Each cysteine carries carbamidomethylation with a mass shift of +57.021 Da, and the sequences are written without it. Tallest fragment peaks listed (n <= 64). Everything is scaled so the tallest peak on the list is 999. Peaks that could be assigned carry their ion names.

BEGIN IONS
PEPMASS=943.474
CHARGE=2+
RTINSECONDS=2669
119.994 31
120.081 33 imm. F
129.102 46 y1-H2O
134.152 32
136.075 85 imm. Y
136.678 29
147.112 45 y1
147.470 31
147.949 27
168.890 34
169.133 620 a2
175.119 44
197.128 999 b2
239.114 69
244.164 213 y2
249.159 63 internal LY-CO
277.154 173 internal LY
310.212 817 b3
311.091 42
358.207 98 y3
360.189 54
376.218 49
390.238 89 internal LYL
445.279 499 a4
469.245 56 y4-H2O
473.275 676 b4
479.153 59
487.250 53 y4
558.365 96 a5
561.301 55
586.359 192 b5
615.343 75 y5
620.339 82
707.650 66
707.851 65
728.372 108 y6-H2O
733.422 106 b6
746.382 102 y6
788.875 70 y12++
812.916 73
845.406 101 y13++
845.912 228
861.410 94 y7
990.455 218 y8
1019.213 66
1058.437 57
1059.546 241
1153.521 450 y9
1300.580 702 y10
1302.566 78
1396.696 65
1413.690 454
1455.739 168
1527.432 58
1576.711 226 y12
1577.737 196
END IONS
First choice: PVLYLFYEDMKENPK
P(correct): 99%
Modified residues: none | Chemical formula: C89H132N18O25S | Calculated mass: 1884.9332 Da | Explained intensity: 74% | Cleavages seen: 13 of 14

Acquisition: organism=Homo sapiens. Method used for fragmentation: HCD.